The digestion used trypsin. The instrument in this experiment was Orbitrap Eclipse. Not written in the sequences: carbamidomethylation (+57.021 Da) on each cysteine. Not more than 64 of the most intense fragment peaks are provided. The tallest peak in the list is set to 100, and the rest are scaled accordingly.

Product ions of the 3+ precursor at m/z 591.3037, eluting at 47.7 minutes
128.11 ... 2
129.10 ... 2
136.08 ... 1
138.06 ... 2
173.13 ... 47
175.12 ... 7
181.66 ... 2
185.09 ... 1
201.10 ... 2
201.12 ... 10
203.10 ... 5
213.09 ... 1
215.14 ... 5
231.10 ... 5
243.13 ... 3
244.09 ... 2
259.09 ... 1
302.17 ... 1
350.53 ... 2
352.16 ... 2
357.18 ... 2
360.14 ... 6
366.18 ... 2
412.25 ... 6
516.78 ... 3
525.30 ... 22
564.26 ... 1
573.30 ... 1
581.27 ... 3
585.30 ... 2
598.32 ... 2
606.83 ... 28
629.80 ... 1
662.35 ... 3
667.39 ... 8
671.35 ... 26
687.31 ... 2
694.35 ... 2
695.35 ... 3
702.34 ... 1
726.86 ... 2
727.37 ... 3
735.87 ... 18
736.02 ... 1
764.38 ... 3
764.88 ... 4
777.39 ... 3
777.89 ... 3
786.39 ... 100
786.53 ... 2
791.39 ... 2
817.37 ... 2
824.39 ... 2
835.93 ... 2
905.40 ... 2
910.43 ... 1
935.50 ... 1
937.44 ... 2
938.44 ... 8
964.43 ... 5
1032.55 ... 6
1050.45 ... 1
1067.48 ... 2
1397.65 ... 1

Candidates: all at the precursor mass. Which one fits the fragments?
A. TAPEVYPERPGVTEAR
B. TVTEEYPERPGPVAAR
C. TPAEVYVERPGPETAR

Answer: B

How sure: very high
Explained peaks: Y immonium 136.08, a2 173.13, y1 175.12, b2 201.12, internal TE-CO 203.10, internal TE-H2O 213.09, internal TE 231.10, internal EE 259.09, b3 302.17, internal TEE 360.14, y8^2 412.25, y10-NH3^2 516.78, y10^2 525.30, precursor-H2O^3 585.30, y11-NH3^2 598.32, y11^2 606.83, y12-H2O^2 662.35, y7 667.39, y12^2 671.35, y13-H2O^2 726.86, y13-H2O^2 M+1 727.37, y13^2 735.87, y14-H2O^2 777.39, y14-NH3^2 777.89, y14^2 786.39, y15^2 835.93, y9-NH3 935.50, y10-NH3 1032.55